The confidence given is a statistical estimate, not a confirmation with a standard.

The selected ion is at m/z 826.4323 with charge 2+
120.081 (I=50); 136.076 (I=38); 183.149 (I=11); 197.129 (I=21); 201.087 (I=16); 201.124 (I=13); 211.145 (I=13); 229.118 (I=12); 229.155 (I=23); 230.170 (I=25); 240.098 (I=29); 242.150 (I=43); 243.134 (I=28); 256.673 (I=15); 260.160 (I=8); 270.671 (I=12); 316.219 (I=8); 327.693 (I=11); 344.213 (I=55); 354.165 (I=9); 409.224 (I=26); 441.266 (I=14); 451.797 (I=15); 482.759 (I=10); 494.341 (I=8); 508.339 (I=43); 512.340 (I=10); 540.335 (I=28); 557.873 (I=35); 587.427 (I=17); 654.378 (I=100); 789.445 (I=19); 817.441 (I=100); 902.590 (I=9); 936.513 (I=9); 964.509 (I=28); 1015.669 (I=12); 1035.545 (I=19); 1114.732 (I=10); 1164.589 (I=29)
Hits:
* (tmt)-NPVNYFAEVEQI: 50%
* (tmt)-NPVNYFAEVEQL: 50%
These differ only by I and L, which have the same mass.
Neutral mass: 1650.850 Da
Peaks accounted for (best match):
imm(F)	120.08
imm(Y)	136.08
int. PV	197.13
int. AE	201.09
int. EV-CO	201.12
int. EV	229.12
intact tag	230.17
y2-H2O	242.15
y2-NH3	243.13
y2	260.16
a1	316.22
b1	344.21
b2	441.27
a3	512.34
b3	540.34
b4	654.38
a5	789.45
b5	817.44
a6	936.51
b6	964.51
b7	1035.55
b8	1164.59

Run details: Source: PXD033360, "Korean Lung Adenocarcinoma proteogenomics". The sample material stems from Homo sapiens. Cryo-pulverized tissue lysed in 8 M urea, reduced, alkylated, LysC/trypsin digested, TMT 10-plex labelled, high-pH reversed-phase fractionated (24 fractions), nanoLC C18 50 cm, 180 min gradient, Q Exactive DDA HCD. Conditions of this sample: material: lung tissue; clinical group: never-smoker lung adenocarcinoma without EGFR or ALK alteration; extract: tryptic peptides, high-pH reversed-phase fraction, global proteome; fraction: 12. Proteins were proteolysed with trypsin. Precursors were fragmented using HCD; instrument: Q Exactive.